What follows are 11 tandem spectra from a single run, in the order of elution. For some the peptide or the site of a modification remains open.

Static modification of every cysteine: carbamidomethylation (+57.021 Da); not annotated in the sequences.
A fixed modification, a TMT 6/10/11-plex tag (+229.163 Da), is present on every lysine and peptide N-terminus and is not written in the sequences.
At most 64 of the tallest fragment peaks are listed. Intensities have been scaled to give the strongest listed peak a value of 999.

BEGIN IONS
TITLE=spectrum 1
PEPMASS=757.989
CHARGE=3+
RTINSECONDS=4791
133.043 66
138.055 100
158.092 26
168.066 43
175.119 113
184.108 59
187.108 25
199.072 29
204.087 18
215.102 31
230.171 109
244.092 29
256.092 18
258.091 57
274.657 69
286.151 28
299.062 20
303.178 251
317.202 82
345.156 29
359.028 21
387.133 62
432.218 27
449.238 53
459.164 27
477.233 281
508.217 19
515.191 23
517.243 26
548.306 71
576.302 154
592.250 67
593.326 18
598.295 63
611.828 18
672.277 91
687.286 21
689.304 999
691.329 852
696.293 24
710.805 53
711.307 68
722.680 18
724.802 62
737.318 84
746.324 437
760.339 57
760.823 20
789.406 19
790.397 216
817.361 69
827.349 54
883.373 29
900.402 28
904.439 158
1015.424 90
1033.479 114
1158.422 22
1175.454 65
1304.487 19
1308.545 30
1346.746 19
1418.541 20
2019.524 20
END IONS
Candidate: SCVDVNECDM[Oxidation]GAPCEQR, strong
Explained intensity: 74% | Bonds covered: 15 of 16 | Neutral mass: 2270.945 Da
Assigned peaks: [(689.304, "y5"), (691.329, "b4"), (477.233, "b2"), (303.178, "y2"), (790.397, "b5"), (904.439, "b6"), (576.302, "b3"), (1033.479, "b7"), (175.119, "y1"), (230.171, "tag ion"), (672.277, "y5-NH3"), (1015.424, "y9-CH4SO"), (317.202, "b1"), (548.306, "a3"), (817.361, "y7"), (592.250, "y4"), (133.043, "immonium C(cam)"), (1175.454, "y10-CH4SO"), (387.133, "internal PCE"), (760.339, "y6"), (258.091, "internal PC"), (449.238, "a2"), (215.102, "internal VD"), (1308.545, "b9"), (244.092, "internal NE"), (345.156, "y5++"), (286.151, "y2-NH3"), (900.402, "y8-CH4SO"), (432.218, "y3"), (158.092, "y1-NH3"), (187.108, "internal VD-CO"), (515.191, "internal PCEQ"), (1418.541, "y12-CH4SO")]

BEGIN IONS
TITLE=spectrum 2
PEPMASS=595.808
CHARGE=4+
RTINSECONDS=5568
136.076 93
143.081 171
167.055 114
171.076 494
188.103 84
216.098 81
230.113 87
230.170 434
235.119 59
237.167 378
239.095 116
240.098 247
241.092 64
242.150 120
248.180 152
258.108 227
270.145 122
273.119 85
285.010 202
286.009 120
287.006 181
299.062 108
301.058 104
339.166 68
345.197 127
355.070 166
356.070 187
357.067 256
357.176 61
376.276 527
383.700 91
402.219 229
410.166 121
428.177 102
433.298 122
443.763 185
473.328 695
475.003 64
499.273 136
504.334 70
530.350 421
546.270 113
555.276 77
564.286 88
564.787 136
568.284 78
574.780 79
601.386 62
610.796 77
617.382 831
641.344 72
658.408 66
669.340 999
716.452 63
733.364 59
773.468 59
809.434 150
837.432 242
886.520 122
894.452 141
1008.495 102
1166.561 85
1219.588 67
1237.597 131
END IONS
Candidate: DGPP[Oxidation]GPAGNTGAP[Oxidation]GSP[Oxidation]GVSGPK, moderate
Neutral mass: 2379.203 Da
Assigned peaks: [(669.340, "b5"), (617.382, "y4"), (473.328, "y2"), (376.276, "y1"), (171.076, "internal P[Oxidation]G"), (230.170, "tag ion"), (530.350, "y3"), (237.167, "y2++"), (240.098, "internal P[Oxidation]GS-H2O"), (837.432, "b7"), (402.219, "b2"), (258.108, "internal P[Oxidation]GS"), (443.763, "y7++"), (143.081, "internal P[Oxidation]G-CO"), (809.434, "a7"), (894.452, "b8"), (499.273, "b3"), (1237.597, "b12"), (345.197, "b1"), (270.145, "internal P[Oxidation]GV"), (886.520, "y7"), (1008.495, "b9"), (428.177, "internal P[Oxidation]GSP[Oxidation]G"), (230.113, "internal TGA"), (273.119, "internal GNT"), (1166.561, "b11"), (188.103, "internal NT-CO"), (216.098, "internal NT"), (641.344, "a5"), (339.166, "internal P[Oxidation]GPA"), (1219.588, "b12-H2O"), (716.452, "y5"), (357.176, "internal SP[Oxidation]GV"), (773.468, "y6")]

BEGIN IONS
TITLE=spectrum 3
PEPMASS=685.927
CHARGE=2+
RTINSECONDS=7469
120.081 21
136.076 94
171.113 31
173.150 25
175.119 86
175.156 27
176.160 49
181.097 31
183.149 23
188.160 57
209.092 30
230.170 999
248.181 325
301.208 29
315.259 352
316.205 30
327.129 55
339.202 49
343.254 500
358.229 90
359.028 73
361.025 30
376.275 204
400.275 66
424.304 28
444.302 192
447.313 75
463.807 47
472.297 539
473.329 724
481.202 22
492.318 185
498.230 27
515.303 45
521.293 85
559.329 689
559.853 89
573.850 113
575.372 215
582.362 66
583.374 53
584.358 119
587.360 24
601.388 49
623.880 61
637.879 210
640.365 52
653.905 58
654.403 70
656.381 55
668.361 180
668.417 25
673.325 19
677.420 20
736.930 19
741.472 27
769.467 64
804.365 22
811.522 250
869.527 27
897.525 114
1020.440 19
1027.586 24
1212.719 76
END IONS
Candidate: ITDPIQPK picked at isotope +1, very strong
Explained intensity: 55% | Bonds covered: 7 of 7 | Neutral mass: 1369.839 Da (M+1 peak)
Assigned peaks: [(230.170, "tag ion"), (473.329, "y2"), (559.329, "b3"), (343.254, "b1"), (315.259, "a1"), (811.522, "y5"), (376.275, "y1"), (444.302, "b2"), (584.358, "y3-NH3"), (897.525, "b6"), (769.467, "b5"), (656.381, "b4"), (583.374, "y3-H2O"), (601.388, "y3"), (339.202, "internal PIQ"), (741.472, "a5"), (869.527, "a6")]

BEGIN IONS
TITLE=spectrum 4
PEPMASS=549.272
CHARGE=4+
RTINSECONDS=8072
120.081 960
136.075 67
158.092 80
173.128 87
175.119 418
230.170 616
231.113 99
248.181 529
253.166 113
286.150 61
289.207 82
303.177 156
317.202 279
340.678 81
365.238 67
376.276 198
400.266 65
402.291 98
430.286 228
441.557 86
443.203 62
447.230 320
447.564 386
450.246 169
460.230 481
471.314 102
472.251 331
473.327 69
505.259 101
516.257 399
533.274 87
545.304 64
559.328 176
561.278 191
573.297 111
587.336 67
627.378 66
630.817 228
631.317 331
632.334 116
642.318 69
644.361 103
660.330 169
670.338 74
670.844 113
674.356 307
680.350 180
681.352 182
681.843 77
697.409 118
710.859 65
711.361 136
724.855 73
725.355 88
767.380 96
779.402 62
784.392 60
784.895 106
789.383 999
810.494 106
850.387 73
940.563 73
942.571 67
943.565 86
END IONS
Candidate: SLEDDIRSDTSFM[Oxidation]FQR picked at isotope +2, strong
Explained intensity: 53% | Bonds covered: 11 of 15 | Neutral mass: 2193.059 Da (M+2 peak)
Assigned peaks: [(789.383, "b5"), (120.081, "immonium F"), (230.170, "tag ion"), (175.119, "y1"), (631.317, "b9++ M+1"), (472.251, "internal DIRS"), (674.356, "b4"), (317.202, "b1"), (430.286, "b2"), (630.817, "b9++"), (681.352, "y5-CH4SO M+1"), (680.350, "y5-CH4SO"), (559.328, "b3"), (450.246, "y3"), (303.177, "y2"), (573.297, "b8++"), (402.291, "a2"), (767.380, "y6-CH4SO"), (725.355, "b11++ M+1"), (289.207, "a1"), (158.092, "y1-NH3"), (724.855, "b11++"), (286.150, "y2-NH3")]

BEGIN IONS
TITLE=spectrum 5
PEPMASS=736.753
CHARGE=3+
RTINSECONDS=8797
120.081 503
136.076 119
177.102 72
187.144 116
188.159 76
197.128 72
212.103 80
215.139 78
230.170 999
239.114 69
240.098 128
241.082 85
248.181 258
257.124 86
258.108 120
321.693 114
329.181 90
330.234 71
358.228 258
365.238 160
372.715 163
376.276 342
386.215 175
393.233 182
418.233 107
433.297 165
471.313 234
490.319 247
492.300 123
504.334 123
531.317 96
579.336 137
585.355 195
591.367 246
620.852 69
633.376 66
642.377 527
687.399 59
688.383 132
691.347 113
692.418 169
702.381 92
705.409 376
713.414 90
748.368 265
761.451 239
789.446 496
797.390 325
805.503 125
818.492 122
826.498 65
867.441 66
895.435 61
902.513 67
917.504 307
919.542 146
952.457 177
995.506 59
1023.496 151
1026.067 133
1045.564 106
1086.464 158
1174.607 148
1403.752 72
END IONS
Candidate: QLNGFQQEITLNTNK picked at isotope +2, strong
Explained intensity: 59% | Bonds covered: 14 of 14 | Neutral mass: 2207.237 Da (M+2 peak)
Assigned peaks: [(230.170, "tag ion"), (642.377, "b4"), (120.081, "immonium F"), (789.446, "b5"), (705.409, "y4"), (376.276, "y1"), (917.504, "b6"), (358.228, "b1"), (490.319, "y2"), (591.367, "y3"), (761.451, "a5"), (471.313, "b2"), (585.355, "b3"), (1174.607, "b8"), (919.542, "y6"), (688.383, "y4-NH3"), (240.098, "internal QE-H2O"), (818.492, "y5"), (258.108, "internal QE"), (187.144, "internal IT-CO"), (1045.564, "b7"), (329.181, "internal TLN"), (257.124, "internal QQ"), (215.139, "internal IT"), (197.128, "internal IT-H2O"), (330.234, "a1"), (902.513, "y6-NH3"), (687.399, "y4-H2O")]

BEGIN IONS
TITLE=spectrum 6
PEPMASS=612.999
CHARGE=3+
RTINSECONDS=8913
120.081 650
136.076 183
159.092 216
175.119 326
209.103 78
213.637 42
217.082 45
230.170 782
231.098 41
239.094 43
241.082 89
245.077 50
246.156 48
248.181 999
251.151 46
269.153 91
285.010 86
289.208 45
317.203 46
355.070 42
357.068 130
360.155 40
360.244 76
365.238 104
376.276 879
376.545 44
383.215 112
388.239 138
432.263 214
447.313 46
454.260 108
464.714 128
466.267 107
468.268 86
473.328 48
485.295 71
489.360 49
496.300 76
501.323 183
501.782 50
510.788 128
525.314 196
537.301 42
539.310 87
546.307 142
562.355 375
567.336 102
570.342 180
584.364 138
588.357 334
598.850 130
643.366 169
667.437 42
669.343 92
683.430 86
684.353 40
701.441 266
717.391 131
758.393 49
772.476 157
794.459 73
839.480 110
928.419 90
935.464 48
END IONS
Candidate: SAISLAEDEEWK picked at isotope +1, strong; SAISIAEDEEWK picked at isotope +1, very weak
Explained intensity: 39% | Bonds covered: 9 of 11 | Neutral mass: 1835.975 Da (M+1 peak)
Assigned peaks for the first candidate: [(376.276, "y1"), (230.170, "tag ion"), (562.355, "y2"), (588.357, "b4"), (701.441, "b5"), (159.092, "immonium W"), (501.323, "b3"), (570.342, "b4-H2O"), (772.476, "b6"), (388.239, "b2"), (683.430, "b5-H2O"), (360.244, "a2"), (473.328, "a3"), (935.464, "y5"), (317.203, "b1"), (289.208, "a1")]

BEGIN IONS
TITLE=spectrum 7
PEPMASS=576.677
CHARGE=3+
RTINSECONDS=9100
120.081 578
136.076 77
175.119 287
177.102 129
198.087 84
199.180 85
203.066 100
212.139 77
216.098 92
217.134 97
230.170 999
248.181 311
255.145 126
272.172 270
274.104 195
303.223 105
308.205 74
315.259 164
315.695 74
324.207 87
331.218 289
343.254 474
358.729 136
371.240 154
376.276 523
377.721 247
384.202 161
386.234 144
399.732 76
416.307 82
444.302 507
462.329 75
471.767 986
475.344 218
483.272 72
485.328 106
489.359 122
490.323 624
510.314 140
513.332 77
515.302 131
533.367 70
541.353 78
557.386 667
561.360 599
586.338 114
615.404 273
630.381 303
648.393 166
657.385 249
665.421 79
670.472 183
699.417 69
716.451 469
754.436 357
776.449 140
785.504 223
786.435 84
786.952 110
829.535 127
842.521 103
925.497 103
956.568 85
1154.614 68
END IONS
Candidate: TLLLDGNPFRVPR picked at isotope +1, very strong
Explained intensity: 49% | Bonds covered: 10 of 12 | Neutral mass: 1727.009 Da (M+1 peak)
Assigned peaks: [(230.170, "tag ion"), (471.767, "y8++"), (557.386, "b3"), (120.081, "immonium F"), (444.302, "b2"), (754.436, "y6-NH3"), (331.218, "b1"), (175.119, "y1"), (272.172, "y2"), (657.385, "y5-NH3"), (377.721, "y6-NH3++"), (785.504, "b5"), (670.472, "b4"), (371.240, "y3"), (386.234, "y6++"), (510.314, "y4-NH3"), (255.145, "y2-NH3"), (303.223, "a1"), (842.521, "b6"), (925.497, "y8-NH3"), (956.568, "b7"), (416.307, "a2")]

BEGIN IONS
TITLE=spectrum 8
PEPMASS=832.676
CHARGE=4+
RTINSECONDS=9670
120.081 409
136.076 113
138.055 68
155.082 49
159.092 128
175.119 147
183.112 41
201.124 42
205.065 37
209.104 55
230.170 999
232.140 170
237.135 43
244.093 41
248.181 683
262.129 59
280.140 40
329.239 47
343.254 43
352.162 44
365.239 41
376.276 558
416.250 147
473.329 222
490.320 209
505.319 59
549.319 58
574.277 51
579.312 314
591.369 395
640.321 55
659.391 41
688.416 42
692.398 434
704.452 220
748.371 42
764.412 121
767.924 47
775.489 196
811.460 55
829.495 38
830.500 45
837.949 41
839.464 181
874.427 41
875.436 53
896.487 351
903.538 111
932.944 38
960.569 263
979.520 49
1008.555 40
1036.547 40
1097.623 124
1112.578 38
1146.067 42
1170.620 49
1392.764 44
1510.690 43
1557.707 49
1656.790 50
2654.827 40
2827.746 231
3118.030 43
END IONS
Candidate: WYLFGM[Oxidation]GNEVDVHAAFFHGQALTNK picked at isotope +1, very strong
Explained intensity: 66% | Bonds covered: 15 of 24 | Neutral mass: 3326.675 Da (M+1 peak)
Assigned peaks: [(230.170, "tag ion"), (376.276, "y1"), (692.398, "b3"), (120.081, "immonium F"), (591.369, "y3"), (896.487, "b5"), (579.312, "b2"), (960.569, "y7"), (704.452, "y4"), (490.320, "y2"), (775.489, "y5"), (839.464, "b4"), (416.250, "b1"), (159.092, "immonium W"), (1097.623, "y8"), (136.076, "immonium Y"), (903.538, "y6"), (549.319, "y8++"), (209.104, "internal HA"), (1656.790, "b12"), (979.520, "b6-CH4SO"), (352.162, "internal DVH"), (237.135, "internal VH"), (244.093, "internal NE"), (1036.547, "b7-CH4SO"), (280.140, "internal HAA"), (932.944, "b14++"), (205.065, "internal GM[Oxidation]")]

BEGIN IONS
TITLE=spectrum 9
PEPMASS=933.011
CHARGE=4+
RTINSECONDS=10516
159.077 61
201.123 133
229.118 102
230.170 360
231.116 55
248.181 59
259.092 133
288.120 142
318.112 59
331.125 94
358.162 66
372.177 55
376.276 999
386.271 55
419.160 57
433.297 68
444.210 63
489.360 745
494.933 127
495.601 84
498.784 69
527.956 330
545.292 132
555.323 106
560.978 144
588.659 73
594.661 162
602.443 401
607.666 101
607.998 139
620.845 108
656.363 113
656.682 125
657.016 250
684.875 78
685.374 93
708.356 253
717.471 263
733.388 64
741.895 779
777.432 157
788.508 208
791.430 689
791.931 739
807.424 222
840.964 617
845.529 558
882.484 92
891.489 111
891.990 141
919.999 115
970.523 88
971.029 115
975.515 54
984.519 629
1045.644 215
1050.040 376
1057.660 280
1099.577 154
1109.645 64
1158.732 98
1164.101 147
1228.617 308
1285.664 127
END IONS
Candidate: RFPQHTIMAGNVVTGEMVEELILSGADIIK picked at isotope +2, very strong
Explained intensity: 86% | Bonds covered: 24 of 29 | Neutral mass: 3728.015 Da (M+2 peak)
Assigned peaks: [(376.276, "y1"), (741.895, "b11++"), (489.360, "y2"), (791.931, "b12++ M+1"), (791.430, "b12++"), (984.519, "b16++"), (840.964, "b13++"), (845.529, "y6"), (602.443, "y3"), (1050.040, "b17++"), (230.170, "tag ion"), (527.956, "b12+++"), (1228.617, "b20++"), (717.471, "y4"), (657.016, "b16+++ M+1"), (1045.644, "y8"), (788.508, "y5"), (594.661, "b14+++"), (1099.577, "b18++"), (1164.101, "b19++"), (560.978, "b13+++"), (288.120, "internal TGE"), (891.990, "b14++ M+1"), (201.123, "internal VT"), (259.092, "internal EE"), (494.933, "b11+++"), (656.682, "b16+++"), (919.999, "b15++"), (656.363, "b9++"), (891.489, "b14++"), (620.845, "b8++"), (555.323, "b7++"), (229.118, "internal VE"), (1158.732, "y9"), (331.125, "internal SGAD"), (685.374, "b10++ M+1"), (882.484, "b14-H2O++"), (684.875, "b10++"), (498.784, "b6++"), (358.162, "internal VEE"), (1109.645, "b7"), (733.388, "b18+++"), (159.077, "internal TG"), (318.112, "internal GEM"), (419.160, "internal TGEM"), (372.177, "internal EEL"), (231.116, "internal MV"), (386.271, "b1"), (975.515, "b16-H2O++")]

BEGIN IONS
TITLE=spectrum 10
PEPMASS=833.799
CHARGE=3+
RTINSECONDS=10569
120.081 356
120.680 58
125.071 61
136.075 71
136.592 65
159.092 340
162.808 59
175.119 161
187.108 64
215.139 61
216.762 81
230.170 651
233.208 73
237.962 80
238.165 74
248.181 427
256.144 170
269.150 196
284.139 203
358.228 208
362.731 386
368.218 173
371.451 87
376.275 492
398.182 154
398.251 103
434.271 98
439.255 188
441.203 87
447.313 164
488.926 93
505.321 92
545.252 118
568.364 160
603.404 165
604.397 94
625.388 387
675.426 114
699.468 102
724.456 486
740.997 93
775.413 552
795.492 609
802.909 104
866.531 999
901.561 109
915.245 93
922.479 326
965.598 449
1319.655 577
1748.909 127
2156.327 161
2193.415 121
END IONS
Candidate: QPIGVAAVITPWNFPSAMITR picked at isotope +1, very strong
Explained intensity: 60% | Bonds covered: 11 of 20 | Neutral mass: 2498.375 Da (M+1 peak)
Assigned peaks: [(866.531, "b7"), (230.170, "tag ion"), (795.492, "b6"), (1319.655, "y11"), (775.413, "y7"), (724.456, "b5"), (965.598, "b8"), (625.388, "b4"), (120.081, "immonium F"), (159.092, "immonium W"), (922.479, "y8"), (358.228, "b1"), (284.139, "internal PW"), (256.144, "internal PW-CO"), (175.119, "y1"), (568.364, "b3"), (398.182, "internal PWN"), (545.252, "internal PWNF"), (215.139, "internal IT")]

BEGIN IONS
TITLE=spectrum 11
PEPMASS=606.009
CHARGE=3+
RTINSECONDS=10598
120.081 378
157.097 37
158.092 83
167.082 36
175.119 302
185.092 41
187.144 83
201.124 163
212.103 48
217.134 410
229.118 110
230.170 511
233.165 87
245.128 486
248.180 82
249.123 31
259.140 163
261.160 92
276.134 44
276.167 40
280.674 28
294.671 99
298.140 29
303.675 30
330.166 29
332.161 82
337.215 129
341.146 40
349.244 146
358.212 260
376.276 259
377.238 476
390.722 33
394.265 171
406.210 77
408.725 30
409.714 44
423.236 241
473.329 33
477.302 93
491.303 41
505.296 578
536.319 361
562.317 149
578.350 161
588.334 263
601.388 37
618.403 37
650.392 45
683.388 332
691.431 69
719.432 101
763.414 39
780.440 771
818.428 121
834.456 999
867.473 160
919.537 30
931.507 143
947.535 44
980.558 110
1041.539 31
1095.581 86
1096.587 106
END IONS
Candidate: FQTIDLSPFLFTR picked at isotope +2, very strong
Explained intensity: 83% | Bonds covered: 11 of 12 | Neutral mass: 1815.005 Da (M+2 peak)
Assigned peaks: [(834.456, "b5"), (780.440, "y6"), (505.296, "b2"), (230.170, "tag ion"), (245.128, "internal PF"), (377.238, "b1"), (217.134, "internal PF-CO"), (120.081, "immonium F"), (536.319, "y4"), (683.388, "y5"), (175.119, "y1"), (588.334, "b3-H2O"), (358.212, "internal PFL"), (423.236, "y3"), (259.140, "y2-NH3"), (201.124, "internal LS"), (578.350, "a3"), (867.473, "y7"), (349.244, "a1"), (229.118, "internal ID"), (980.558, "y8"), (1096.587, "y9 M+1"), (719.432, "b4"), (477.302, "a2"), (261.160, "internal FL"), (233.165, "internal FL-CO"), (1095.581, "y9"), (158.092, "y1-NH3"), (332.161, "internal SPF"), (406.210, "y3-NH3"), (691.431, "a4"), (947.535, "b6"), (185.092, "internal SP"), (276.167, "y2"), (763.414, "y6-NH3"), (157.097, "internal SP-CO"), (167.082, "internal SP-H2O"), (390.722, "y6++"), (249.123, "internal FT"), (330.166, "internal TID")]

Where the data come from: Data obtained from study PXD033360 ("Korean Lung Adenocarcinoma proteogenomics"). The biological material was derived from Homo sapiens. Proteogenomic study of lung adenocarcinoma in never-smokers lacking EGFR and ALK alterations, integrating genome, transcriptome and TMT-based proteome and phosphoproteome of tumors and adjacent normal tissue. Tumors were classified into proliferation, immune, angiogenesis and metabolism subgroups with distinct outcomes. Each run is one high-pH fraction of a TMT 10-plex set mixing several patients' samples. The sample: material: lung tissue; clinical group: never-smoker lung adenocarcinoma without EGFR or ALK alteration; extract: tryptic peptides, high-pH reversed-phase fraction, global proteome; fraction: 3. Protease: trypsin. Acquisition details: instrument Q Exactive, fragmentation HCD.